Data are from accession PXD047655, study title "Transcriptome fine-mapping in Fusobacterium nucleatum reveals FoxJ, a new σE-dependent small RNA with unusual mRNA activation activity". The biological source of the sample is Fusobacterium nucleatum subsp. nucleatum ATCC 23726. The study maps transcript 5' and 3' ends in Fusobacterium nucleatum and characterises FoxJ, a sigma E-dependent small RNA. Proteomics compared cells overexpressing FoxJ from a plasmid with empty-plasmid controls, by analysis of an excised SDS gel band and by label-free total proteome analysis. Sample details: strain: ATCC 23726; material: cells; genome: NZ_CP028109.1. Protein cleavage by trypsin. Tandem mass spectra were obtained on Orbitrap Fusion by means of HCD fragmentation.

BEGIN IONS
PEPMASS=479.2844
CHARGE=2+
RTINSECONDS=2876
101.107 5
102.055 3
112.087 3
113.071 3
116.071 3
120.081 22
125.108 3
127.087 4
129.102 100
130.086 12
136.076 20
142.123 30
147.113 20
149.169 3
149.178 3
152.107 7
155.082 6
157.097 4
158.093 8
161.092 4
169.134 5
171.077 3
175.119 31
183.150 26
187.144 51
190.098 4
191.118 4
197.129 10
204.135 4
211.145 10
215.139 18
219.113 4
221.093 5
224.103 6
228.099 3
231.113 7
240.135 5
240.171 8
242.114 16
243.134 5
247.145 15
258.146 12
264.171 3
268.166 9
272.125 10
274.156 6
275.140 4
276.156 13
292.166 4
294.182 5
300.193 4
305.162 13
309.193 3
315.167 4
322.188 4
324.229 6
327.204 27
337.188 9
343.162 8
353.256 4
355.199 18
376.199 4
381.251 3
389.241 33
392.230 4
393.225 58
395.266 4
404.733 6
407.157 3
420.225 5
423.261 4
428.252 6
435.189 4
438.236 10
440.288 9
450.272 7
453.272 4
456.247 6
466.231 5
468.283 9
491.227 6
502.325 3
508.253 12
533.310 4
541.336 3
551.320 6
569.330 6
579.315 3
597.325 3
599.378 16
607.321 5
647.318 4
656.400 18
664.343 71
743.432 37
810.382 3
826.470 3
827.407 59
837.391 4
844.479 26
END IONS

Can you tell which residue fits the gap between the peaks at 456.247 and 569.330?
Gap of 113.083 observed, consistent with residue mass 113.084 for leucine or isoleucine (L/I).

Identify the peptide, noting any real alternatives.
1) ITSGPILEK (confidence 0.99)

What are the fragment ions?
y1 147.113, y2 276.156, y3 389.241, y4 502.325, y5 599.378, y5++ 300.193, y6 656.400, y7 743.432, y8 844.479, b2 215.139, b5 456.247, b6 569.330, y1-H2O 129.102, y1-NH3 130.086, y2-H2O 258.146, y8-H2O 826.470, b2-H2O 197.129, b5-H2O 438.236, b6-H2O 551.320, a2 187.144, a5 428.252, a6 541.336, int. SGP-H2O 224.103, int. SGP 242.114, int. GPI 268.166, int. PIL 324.229, int. TSGP 343.162, int. SGPI 355.199, int. GPIL 381.251, int. PILE 453.272, imm(K) 101.107, imm(E) 102.055
Looks chimeric with: KYGVDAFR (2+), giving y1 175.119, b2 292.166, y2 322.188, y3 393.225, y4 508.253, y5 607.321, y6 664.343, y7 827.407